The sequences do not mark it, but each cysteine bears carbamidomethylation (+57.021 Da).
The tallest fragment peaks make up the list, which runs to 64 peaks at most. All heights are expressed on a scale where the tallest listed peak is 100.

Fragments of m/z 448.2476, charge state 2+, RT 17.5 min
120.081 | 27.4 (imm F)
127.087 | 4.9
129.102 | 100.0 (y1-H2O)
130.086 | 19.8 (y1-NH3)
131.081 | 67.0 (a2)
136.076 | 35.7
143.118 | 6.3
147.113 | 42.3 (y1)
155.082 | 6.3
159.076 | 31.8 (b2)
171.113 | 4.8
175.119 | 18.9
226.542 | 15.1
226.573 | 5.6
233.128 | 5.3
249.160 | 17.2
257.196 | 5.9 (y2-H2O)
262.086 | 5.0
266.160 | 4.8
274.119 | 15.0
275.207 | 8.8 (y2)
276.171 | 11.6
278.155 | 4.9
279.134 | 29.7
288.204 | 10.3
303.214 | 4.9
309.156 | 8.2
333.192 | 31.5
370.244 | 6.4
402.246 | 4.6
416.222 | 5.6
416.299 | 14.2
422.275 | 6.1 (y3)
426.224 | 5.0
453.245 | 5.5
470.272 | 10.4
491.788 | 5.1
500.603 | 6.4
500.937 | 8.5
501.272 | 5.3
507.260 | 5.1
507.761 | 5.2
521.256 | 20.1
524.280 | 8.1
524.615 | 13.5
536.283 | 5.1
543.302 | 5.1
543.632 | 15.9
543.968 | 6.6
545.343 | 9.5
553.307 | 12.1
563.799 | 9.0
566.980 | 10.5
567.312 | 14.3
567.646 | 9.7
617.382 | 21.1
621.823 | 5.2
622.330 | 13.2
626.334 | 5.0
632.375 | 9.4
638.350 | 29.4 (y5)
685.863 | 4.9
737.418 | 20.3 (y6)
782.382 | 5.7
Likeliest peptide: SAVSEFKK
Conf.: near certain
Modified residues: none
Formula: C40H66N10O13
Calculated monoisotopic mass: 894.4811 Da
Intensity explained: 40%
Bond coverage: 5 of 7
Protein: Large ribosomal subunit protein uL1 (rplA, H9UCM6)
Species: Fervidobacterium pennivorans
Measured neutral mass: 894.481 Da

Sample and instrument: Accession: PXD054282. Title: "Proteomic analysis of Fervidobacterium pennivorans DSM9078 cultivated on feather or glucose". The sample material stems from Fervidobacterium pennivorans DSM 9078. Experimental condition: strain: DSM 9078; genome: CP003260. The proteins were cleaved with trypsin. Data were collected on Orbitrap Exploris 480.